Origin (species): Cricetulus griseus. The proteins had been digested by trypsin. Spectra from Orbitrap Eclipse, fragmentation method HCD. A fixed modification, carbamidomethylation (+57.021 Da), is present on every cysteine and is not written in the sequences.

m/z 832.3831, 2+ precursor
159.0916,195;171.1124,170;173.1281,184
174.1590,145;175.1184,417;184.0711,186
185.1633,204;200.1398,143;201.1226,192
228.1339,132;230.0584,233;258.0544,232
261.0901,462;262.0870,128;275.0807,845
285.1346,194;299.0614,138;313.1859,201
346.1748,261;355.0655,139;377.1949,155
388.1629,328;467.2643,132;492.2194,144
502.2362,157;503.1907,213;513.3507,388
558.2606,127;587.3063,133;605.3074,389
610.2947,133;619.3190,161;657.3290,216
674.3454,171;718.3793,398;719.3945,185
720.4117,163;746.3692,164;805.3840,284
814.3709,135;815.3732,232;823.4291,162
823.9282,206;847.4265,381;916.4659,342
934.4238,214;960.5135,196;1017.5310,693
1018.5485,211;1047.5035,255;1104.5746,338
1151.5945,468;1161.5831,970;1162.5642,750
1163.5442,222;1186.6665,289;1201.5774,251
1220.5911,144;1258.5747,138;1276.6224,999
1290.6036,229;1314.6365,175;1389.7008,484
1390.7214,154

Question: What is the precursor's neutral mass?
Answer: Evaluating 2 × (m/z − 1.00728) gives 1662.752 Da.

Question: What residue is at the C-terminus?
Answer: R, arginine.

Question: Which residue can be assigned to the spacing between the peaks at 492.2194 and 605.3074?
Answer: A difference of 113.0880 is observed; it matches leucine or isoleucine (L/I), residue mass 113.0841.

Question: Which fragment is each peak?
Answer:
175.12	y1 +R
377.19	y3 +AM
492.22	y4 +D
605.31	y5 +I
718.38	y6 +I
847.43	y7 +E
960.51	y8 +L
1017.53	y9 +G
1104.57	y10 +S
1161.58	y11 +G
1276.62	y12 +D
1389.70	y13 +L
275.08	b2 +CN
388.16	b3 +L
503.19	b4 +D
587.31	y5-H2O
258.05	b2-NH3
171.11	internal GL
200.14	internal NL-CO
228.13	internal NL

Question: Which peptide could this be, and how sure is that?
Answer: CNLDGSGLEIIDAMR (90%)

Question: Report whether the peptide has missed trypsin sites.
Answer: Missed sites: 0.

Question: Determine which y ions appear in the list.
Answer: y1, y3, y4, y5, y6, y7, y8, y9, y10, y11, y12 and y13.

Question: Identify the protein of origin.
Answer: Prolow-density lipoprotein receptor-related protein 1 (Lrp1, A0A8C2LX46), residues 1769 to 1783 (other genes whose proteins hold it: 1).